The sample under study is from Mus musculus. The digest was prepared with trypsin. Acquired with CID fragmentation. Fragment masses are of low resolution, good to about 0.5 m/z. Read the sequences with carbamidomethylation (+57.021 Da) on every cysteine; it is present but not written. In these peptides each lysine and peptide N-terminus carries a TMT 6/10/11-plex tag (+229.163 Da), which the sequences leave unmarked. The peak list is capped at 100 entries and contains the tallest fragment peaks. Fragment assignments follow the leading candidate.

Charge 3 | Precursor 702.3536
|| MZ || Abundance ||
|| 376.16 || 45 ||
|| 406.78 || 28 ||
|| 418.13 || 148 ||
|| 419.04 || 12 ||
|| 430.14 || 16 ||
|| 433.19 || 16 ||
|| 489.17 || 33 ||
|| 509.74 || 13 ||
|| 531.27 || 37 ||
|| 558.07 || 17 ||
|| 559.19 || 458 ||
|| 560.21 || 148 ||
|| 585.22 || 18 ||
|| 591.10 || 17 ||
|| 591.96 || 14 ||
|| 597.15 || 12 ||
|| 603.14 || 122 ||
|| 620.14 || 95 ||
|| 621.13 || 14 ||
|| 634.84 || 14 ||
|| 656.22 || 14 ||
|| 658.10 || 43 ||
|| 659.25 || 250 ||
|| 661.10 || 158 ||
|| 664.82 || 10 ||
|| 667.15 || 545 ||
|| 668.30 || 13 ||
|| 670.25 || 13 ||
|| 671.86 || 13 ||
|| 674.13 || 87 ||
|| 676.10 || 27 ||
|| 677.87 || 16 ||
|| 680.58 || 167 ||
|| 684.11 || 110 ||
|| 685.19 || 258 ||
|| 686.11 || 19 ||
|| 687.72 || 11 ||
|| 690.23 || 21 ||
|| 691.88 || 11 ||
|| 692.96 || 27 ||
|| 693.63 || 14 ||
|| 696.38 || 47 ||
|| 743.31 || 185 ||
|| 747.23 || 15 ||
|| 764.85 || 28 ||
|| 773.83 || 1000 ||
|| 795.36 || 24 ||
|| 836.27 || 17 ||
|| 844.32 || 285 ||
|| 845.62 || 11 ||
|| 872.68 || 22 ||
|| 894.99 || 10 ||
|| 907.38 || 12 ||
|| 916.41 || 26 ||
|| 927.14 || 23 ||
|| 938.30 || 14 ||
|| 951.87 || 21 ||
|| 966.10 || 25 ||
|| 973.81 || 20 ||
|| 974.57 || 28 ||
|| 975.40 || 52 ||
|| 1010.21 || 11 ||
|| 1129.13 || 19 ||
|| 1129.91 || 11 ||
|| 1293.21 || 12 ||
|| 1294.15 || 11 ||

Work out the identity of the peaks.
406.78,b5^2
418.13,y4
419.04,y4+i
531.27,a3
559.19,b3
560.21,b3+i
603.14,y6-NH3
620.14,y6
621.13,y6+i
696.38,prec-H2O^3
743.31,b11^2
764.85,y14-H2O^2
773.83,y14^2
795.36,b5-NH3
844.32,b13^2
872.68,b14^2
916.41,b15^2
966.10,b16^2

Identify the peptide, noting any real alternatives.
1) SLEPRPWSSTDSDGSVR (0.99)

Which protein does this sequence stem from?
R3H domain-containing protein 2 (R3hdm2, Q80TM6), residues 354 to 370.

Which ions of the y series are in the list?
y4, y6 and y14.